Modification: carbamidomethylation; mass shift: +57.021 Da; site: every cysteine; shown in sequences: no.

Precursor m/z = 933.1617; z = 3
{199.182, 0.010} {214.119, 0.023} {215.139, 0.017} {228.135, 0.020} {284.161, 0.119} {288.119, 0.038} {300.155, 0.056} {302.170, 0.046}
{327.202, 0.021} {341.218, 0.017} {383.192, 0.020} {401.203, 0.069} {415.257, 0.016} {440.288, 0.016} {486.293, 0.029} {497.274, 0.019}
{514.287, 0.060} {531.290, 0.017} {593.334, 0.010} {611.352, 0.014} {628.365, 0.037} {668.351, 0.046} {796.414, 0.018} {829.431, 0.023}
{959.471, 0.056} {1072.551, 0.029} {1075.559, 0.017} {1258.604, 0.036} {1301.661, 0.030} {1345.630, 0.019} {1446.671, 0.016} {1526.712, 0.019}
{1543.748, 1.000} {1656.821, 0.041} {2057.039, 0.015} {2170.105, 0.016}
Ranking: {"STLINVLTGELIPTSGEIYQHENIR": "firm, 99%"}
PTMs: none; Chemical formula: C123H201N33O41; Backbone bonds with an ion: 14 of 24; Species: Verticillium dahliae; Measured neutral mass: 2796.463 Da; Stretches of unproven order: S1-L3, N5-V6, T8-L11, G16-E17, E22-R25
Peaks accounted for: y(13) = 1543.748, b(3)-H2O = 284.161, int. LTGE = 401.203, int. GEL = 300.155, y(7) = 959.471, y(5) = 668.351, b(3) = 302.170, y(14) = 1656.821, int. TGE = 288.119, b(6) = 628.365, y(10) = 1258.604, y(8) = 1072.551, int. NV = 214.119, int. INV = 327.202, int. IN = 228.135, y(11) = 1345.630, y(13)-NH3 = 1526.712, y(6) = 796.414, y(4) = 531.290, int. TL = 215.139, int. LIN = 341.218, b(4) = 415.257, y(12) = 1446.671, int. LINV = 440.288, y(19) = 2170.105, y(18) = 2057.039, b(6)-NH3 = 611.352

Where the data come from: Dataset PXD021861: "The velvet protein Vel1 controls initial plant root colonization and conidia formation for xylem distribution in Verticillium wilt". The sample is from Verticillium dahliae JR2. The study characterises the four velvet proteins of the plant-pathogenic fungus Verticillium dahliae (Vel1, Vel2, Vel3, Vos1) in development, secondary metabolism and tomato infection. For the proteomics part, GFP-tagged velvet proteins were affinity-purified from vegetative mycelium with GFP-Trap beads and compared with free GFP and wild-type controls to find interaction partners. Conditions of this sample: strain: JR2; material: mycelium; medium: potato dextrose medium; time: 72 h growth; extract: GFP-Trap affinity pull-down. Proteins were proteolysed with trypsin. Acquired on Q Exactive HF. Fragments with a clear isotope pattern were recalculated as singly charged ions.